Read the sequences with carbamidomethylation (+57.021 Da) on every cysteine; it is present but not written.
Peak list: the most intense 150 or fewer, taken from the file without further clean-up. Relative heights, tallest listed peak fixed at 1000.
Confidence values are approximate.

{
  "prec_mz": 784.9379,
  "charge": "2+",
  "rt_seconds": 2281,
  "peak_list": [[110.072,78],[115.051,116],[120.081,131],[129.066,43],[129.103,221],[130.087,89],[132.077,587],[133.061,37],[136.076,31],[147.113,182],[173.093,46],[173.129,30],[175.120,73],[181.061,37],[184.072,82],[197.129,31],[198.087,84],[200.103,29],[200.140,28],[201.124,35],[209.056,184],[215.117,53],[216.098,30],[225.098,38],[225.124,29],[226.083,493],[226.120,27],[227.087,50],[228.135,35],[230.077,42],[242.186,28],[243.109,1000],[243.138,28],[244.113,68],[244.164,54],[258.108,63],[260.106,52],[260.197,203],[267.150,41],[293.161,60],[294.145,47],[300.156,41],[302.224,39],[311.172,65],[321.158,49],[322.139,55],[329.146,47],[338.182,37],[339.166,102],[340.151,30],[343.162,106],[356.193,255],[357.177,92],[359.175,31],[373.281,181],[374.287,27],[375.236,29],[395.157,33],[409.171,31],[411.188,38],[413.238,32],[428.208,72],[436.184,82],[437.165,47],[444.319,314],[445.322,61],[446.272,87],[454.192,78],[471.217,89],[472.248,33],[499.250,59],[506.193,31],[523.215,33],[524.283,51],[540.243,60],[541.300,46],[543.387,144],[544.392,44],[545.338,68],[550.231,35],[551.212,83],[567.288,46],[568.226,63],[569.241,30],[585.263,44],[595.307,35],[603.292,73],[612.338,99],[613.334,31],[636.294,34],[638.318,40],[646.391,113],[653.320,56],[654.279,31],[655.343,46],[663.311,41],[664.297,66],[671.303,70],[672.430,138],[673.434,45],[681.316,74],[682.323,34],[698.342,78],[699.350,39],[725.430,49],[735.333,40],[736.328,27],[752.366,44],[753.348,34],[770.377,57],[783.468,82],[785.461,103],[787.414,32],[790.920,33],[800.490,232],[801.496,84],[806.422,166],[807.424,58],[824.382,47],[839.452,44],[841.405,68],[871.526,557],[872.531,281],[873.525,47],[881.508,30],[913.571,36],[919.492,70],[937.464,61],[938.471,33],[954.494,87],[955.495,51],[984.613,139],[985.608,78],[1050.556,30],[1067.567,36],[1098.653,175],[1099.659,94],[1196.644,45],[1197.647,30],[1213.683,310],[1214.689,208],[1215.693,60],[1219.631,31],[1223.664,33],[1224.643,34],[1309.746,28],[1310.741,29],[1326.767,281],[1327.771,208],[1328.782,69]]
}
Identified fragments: 129.103: y(1)-18 | 130.087: y(1)-17 | 147.113: y(1) | 200.103: int AQ | 200.140: int NL-28 | 215.117: a(2) | 225.098: b(2)-18 | 226.083: b(2)-17 | 227.087: b(2)-17 isotope | 228.135: int NL | 230.077: int DN | 242.186: y(2)-18 | 243.109: b(2) | 244.113: b(2) isotope | 258.108: int QE | 260.197: y(2) | 300.156: int EVA | 329.146: int AQE | 338.182: b(3)-18 | 339.166: b(3)-17 | 343.162: int LDN | 356.193: b(3) | 357.177: int QLD | 373.281: y(3) | 374.287: y(3) isotope | 413.238: int EVAL | 444.319: y(4) | 445.322: y(4) isotope | 454.192: b(4)-17 | 471.217: b(4) | 543.387: y(5) | 544.392: y(5) isotope | 585.263: b(5) | 672.430: y(6) | 673.434: y(6) isotope | 681.316: b(6)-17 | 682.323: b(6)-17 isotope | 698.342: b(6) | 699.350: b(6) isotope | 752.366: b(7)-17 | 800.490: y(7) | 801.496: y(7) isotope | 871.526: y(8) | 872.531: y(8) isotope | 984.613: y(9) | 1098.653: y(10) | 1099.659: y(10) isotope | 1196.644: y(11)-17 | 1197.647: y(11)-17 isotope | 1213.683: y(11) | 1214.689: y(11) isotope | 1215.693: y(11) 2nd isotope | 1309.746: y(12)-17 | 1310.741: y(12)-17 isotope | 1326.767: y(12) | 1327.771: y(12) isotope | 1328.782: y(12) 2nd isotope
Interpretation: NQLDNLAQEVALLK [high]
PTMs: none
Molecular formula: C68H117N19O23
Calculated mass: 1567.8570 Da
Error: +2.7 ppm
Explained intensity: 58%
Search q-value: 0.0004
Order not fixed by the main ion series: N1-Q2

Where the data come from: Species: Ursus arctos arctos. The sample: material: blood plasma (EDTA); extract: 50K MWCO filter permeate. Proteins were proteolysed with trypsin. Spectra were recorded on Q Exactive HF using HCD fragmentation.